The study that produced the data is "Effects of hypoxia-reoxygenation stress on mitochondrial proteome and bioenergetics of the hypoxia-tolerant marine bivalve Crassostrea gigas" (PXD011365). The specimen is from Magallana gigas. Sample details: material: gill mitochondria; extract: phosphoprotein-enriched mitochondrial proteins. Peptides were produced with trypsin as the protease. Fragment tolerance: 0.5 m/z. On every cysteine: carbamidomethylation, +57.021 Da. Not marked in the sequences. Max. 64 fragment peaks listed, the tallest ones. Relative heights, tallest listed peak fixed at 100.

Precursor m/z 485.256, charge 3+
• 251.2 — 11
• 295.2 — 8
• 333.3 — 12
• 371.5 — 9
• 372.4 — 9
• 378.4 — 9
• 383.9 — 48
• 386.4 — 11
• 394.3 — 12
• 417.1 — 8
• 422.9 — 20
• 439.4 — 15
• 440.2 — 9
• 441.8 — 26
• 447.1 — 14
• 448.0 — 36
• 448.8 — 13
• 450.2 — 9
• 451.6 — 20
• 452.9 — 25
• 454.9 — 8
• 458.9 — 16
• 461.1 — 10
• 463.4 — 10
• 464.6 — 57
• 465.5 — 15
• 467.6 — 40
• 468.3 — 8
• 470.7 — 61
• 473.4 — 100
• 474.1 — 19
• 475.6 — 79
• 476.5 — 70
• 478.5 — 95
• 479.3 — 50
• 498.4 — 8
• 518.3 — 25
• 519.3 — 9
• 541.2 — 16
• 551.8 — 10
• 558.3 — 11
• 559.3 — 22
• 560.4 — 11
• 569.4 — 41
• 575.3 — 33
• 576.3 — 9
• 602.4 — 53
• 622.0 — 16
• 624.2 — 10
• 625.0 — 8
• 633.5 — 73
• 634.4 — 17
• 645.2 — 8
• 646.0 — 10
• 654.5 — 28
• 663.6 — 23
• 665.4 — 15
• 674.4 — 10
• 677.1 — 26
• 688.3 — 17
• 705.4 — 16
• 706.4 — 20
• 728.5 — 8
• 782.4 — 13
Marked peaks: y4 = 518.3 | y5 = 665.4 | y6 2+ = 383.9 | y7 2+ = 448.0 | y9 2+ = 569.4 | y10 2+ = 633.5 | y11 2+ = 677.1 | b5 = 559.3 | b6 = 688.3 | b11 2+ = 654.5 | b5-H2O = 541.2 | y4 M+1 = 519.3 | b5 M+1 = 560.4
Likeliest peptide: TSKLEETFNKEK (confidence 99%)
Molecular formula: C63H104N16O23
Matched intensity: 24%
Bonds covered: 8 of 11
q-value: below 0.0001
Order not shown by the fragments: L4-E5, N9-E11